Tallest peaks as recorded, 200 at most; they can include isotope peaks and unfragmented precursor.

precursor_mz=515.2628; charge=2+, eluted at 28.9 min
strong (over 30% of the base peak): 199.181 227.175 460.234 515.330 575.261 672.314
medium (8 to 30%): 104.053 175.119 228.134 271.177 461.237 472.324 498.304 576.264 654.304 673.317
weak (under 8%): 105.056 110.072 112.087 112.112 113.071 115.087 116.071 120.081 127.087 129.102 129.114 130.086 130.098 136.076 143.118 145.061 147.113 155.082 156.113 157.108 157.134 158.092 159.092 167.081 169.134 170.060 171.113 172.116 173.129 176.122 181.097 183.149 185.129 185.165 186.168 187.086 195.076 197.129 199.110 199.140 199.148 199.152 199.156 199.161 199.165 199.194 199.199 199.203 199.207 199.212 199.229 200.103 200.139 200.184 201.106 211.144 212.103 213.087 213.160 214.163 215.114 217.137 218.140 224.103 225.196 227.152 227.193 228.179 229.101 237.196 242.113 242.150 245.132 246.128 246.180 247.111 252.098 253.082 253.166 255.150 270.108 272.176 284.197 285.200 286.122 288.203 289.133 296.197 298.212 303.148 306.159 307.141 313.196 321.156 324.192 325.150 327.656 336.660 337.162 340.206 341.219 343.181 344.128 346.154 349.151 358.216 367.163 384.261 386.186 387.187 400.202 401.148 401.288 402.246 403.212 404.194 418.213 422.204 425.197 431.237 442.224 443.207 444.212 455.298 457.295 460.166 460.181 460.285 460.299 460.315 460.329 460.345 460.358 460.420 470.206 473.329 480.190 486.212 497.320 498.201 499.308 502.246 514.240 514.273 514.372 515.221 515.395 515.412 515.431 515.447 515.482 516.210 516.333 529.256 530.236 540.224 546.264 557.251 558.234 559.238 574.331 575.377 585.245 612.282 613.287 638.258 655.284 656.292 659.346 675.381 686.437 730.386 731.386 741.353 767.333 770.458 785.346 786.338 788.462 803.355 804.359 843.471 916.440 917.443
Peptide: LLMPN[Deamidated]GPMR
Posterior probability: 99%
Other possibilities: none close
Calculated mass: 1028.5147 Da; Mass error: -3.6 ppm; Cleavages seen: 8 of 8; Neutral mass: 1028.511 Da; Residues whose order the peaks leave open: none
Fragment ions: 460.234: y4; 199.181: a2; 227.175: b2; 672.314: y6; 575.261: y5; 175.119: y1; 104.053: imm(M); 673.317: y6 isotope; 576.264: y5 isotope; 443.207: y4-NH3; 558.234: y5-NH3; 336.660: y6^2; 655.284: y6-NH3; 386.186: y3-NH3; 228.179: b2 isotope; 803.355: y7; 158.092: y1-NH3; 403.212: y3; 213.087: int. PN[Deamidated]; 201.106: int. MP-CO; 916.440: y8; 270.108: int. PN[Deamidated]G; 217.137: int. LM-CO; 229.101: int. MP; 656.292: y6-NH3 isotope; 337.162: y6^2 isotope; 112.087: imm(R-NH3); 804.359: y7 isotope; 559.238: y5-NH3 isotope; 155.082: int. GP; 127.087: int. GP-CO; 157.108: y1-H2O; 444.212: y4-NH3 isotope; 917.443: y8 isotope; 498.201: int. PN[Deamidated]GPM; 442.224: y4-H2O; 340.206: b3-H2O; 176.122: y1 isotope; 289.133: y2-NH3; 344.128: int. MPN[Deamidated]; 401.148: int. MPN[Deamidated]G; 286.122: int. GPM; 387.187: y3-NH3 isotope; 105.056: imm(M) isotope; 306.159: y2; 129.114: imm(R); 367.163: int. PN[Deamidated]GP; 245.132: int. LM; 358.216: b3; 218.140: int. LM-CO isotope

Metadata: Source species: Homo sapiens. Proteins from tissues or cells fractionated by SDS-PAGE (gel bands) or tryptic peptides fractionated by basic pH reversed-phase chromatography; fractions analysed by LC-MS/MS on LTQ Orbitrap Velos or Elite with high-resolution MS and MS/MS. Experimental condition: clinical group: histologically normal; time: adult; material: monocytes; extract: basic reversed-phase peptide fractionation; method: basic reversed-phase fractionation, LTQ Orbitrap Velos; fraction: 18. The peptide ions were fragmented by HCD.